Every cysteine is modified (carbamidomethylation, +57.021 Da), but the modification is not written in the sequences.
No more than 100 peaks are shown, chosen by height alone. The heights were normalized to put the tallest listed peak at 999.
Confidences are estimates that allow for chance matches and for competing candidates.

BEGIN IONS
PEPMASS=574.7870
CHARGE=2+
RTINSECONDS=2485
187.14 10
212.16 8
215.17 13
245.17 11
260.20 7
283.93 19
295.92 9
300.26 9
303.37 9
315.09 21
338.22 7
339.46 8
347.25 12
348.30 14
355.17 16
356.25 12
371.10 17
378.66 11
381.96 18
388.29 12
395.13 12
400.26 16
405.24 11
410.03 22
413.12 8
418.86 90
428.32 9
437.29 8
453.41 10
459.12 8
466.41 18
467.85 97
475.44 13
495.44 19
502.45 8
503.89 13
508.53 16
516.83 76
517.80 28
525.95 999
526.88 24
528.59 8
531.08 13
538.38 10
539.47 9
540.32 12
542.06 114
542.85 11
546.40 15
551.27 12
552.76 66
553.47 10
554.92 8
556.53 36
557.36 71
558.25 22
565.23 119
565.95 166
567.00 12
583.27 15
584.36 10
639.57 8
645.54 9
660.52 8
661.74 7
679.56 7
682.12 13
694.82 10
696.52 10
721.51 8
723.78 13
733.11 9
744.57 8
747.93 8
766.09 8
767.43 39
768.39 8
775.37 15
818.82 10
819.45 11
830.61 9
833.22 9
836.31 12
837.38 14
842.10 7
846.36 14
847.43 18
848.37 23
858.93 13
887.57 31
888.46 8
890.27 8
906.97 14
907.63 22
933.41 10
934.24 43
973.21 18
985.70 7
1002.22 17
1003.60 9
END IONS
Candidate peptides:
* TLS(ph)ALGLEHK - secure, 99%
PTMs: phosphorylation on S3
Calculated mass: 1147.5638 Da
Mass error: -3.8 ppm
Share of listed intensity explained: 41%
Cleavages seen: 1 of 9
What each peak is: 934.24 = y8, 418.86 = y8-H3PO4^2, 467.85 = y8^2 or b5-H3PO4, 525.95 = precursor-H3PO4^2

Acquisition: Species of origin: Mus musculus. The sample: run type: fraction series; material: testis; extract: phosphopeptides, SCX-IMAC enrichment; fraction: 8. The proteins had been digested by trypsin. MS/MS on LTQ Orbitrap, fragmentation by CID. Low-resolution MS/MS; allow 0.5 m/z on fragment masses.